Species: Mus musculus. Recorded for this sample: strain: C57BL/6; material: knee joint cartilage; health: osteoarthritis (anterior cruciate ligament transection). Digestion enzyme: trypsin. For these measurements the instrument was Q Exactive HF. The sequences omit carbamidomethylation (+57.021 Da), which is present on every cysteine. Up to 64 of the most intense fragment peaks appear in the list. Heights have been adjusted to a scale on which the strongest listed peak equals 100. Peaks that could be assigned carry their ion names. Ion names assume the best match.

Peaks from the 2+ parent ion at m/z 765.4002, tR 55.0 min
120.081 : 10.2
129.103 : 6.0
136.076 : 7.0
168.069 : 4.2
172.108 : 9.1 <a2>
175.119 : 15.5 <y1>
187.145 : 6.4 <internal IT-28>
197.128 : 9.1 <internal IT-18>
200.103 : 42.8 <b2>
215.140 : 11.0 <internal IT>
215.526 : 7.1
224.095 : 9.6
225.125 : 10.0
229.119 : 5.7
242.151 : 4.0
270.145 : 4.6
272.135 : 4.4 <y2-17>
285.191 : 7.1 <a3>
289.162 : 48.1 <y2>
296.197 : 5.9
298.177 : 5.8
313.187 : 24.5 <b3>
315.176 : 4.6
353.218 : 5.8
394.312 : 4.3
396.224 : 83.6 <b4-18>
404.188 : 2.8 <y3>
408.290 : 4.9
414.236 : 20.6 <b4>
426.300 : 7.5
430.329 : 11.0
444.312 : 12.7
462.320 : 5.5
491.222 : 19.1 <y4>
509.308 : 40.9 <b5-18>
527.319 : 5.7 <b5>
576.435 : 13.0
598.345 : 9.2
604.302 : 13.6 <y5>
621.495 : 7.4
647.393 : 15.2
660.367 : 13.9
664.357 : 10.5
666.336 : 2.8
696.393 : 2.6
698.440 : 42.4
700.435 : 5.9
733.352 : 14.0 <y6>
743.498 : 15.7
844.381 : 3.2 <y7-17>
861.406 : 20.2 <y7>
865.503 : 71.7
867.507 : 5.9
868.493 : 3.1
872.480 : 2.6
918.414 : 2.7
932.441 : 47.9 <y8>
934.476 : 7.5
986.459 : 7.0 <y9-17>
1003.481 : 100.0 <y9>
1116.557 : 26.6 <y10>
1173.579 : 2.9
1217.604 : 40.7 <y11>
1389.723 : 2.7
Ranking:
1. (+43.01)-GVITIAAQELSDNR, probability 85%
Modified residues: carbamylation on the N-terminus
Formula: C63H108N20O24
Calculated mass: 1528.7845 Da
Precursor error: +0.9 ppm
Explained intensity: 63%
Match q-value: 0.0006
Source protein: Copine-2 (Cpne2, P59108)
Species: Mus musculus
Precursor neutral mass: 1528.786 Da
Residues whose order the peaks leave open: G1-V2